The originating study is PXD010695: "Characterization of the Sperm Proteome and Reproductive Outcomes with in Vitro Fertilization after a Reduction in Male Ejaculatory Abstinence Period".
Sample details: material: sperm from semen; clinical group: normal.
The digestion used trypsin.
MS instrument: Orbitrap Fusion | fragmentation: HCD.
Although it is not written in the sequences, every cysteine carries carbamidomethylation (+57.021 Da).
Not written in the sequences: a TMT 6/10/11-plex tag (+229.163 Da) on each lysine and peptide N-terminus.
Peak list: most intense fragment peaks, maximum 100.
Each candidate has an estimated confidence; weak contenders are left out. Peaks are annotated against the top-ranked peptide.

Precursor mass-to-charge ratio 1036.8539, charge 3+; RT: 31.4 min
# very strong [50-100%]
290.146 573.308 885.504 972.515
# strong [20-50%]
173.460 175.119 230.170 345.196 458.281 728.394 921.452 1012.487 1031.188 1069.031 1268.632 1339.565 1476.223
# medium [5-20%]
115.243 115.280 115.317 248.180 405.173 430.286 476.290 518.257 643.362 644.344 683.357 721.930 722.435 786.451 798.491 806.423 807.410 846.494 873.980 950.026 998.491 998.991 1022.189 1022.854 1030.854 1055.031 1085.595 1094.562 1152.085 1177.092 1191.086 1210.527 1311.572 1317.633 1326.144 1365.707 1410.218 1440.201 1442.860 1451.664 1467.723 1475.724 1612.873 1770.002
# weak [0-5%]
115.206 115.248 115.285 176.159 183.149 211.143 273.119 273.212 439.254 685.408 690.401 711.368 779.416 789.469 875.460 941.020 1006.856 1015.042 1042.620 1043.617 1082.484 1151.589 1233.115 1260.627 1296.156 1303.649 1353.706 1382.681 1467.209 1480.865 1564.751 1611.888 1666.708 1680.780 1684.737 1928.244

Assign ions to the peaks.
175.119  y1
290.146  y2
405.173  y3
518.257  y4
728.394  y6
875.460  y7
972.515  y8
1085.595  y9
1442.860  y10
721.930  y10^2
786.451  y11^2
1770.002  y13
885.504  y13^2
950.026  y14^2
1094.562  y16^2
1151.589  y17^2
1233.115  y18^2
1268.632  y19^2
1326.144  y20^2
1382.681  y21^2
345.196  b1
458.281  b2
573.308  b3
644.344  b4
807.410  b5
921.452  b6
1210.527  b8
1339.565  b9
1666.708  b12
1012.487  b13^2
1069.031  b14^2
1191.086  b16^2
1296.156  b18^2
1410.218  b20^2
1467.723  b21^2
273.119  y2-NH3
711.368  y6-NH3
941.020  y14-H2O^2
1317.633  y20-NH3^2
430.286  a2
779.416  a5
1311.572  a9
1030.854  p-H2O^3
1031.188  p-NH3^3
183.149  LP-CO internal
211.143  LP internal
439.254  PIID internal
685.408  PTEK internal
798.491  PTEKL internal
230.170  intact tag
722.435  y10^2+i
1152.085  y17^2+i

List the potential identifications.
DIN(deam)AYNCEEPTEKLPFPIIDDR
Confidence: almost certain
Not ruled out: none close

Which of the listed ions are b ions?
b1, b2, b3, b4, b5, b6, b8, b9, b12, b13, b14, b16, b18, b20 and b21.

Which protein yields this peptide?
Peroxiredoxin-6 (PRDX6, P30041), residues 85 to 106.